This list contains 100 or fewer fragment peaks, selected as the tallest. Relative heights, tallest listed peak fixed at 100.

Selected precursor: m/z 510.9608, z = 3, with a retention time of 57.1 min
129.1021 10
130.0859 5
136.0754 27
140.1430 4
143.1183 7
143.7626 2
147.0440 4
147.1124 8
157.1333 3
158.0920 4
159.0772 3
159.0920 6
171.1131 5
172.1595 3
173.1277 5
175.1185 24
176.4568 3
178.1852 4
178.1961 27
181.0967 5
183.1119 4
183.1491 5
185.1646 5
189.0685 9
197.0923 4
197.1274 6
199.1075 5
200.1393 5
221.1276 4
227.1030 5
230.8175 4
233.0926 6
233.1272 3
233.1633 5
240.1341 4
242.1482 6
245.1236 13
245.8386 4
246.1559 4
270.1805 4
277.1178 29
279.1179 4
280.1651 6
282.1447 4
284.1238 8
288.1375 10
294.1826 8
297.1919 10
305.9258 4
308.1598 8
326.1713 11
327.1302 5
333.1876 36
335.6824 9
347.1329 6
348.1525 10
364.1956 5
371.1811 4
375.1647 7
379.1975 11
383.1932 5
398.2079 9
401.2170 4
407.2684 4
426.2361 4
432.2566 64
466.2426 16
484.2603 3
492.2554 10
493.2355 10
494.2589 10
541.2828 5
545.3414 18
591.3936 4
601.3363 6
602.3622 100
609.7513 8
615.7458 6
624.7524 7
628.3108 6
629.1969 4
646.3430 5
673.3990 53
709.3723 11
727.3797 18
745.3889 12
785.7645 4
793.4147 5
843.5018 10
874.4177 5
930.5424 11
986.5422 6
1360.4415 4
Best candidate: MGVITVSGLAGLVSAR (confidence 99%)
PTMs: none | Monoisotopic mass: 1529.8599 Da | Precursor mass error: +0.4 ppm | Cleavages seen: 13 of 15 | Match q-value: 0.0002 | From protein: MICOS complex subunit MIC27 (APOOL, Q6UXV4) | Protein positions: 115-130
Ion assignments:
- internal GL-CO, 143.1183
- y1-NH3, 158.0920
- internal SA, 159.0772
- internal GL, 171.1131
- y1, 175.1185
- b2, 189.0685
- internal GLA, 242.1482
- y2, 246.1559
- internal GVI, 270.1805
- b3, 288.1375
- y3, 333.1876
- b4, 401.2170
- y4, 432.2566
- b5-H2O, 484.2603
- y5, 545.3414
- b6, 601.3363
- y6, 602.3622
- y7, 673.3990
- b8-H2O, 727.3797
- b8, 745.3889
- y9, 843.5018
- y10, 930.5424
- b11, 986.5422

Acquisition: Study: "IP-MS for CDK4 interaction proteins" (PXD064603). The sample derives from Homo sapiens. Conditions of this sample: strain: HEK-293T; material: cells; genotype: Flag empty vector; treatment: anti-Flag immunoprecipitation; time: 48 h after transfection; extract: Flag M2-agarose pull-down, SDS-PAGE. The peptides result from digestion with trypsin. The instrument in this experiment was Orbitrap Fusion Lumos; ions were fragmented by HCD.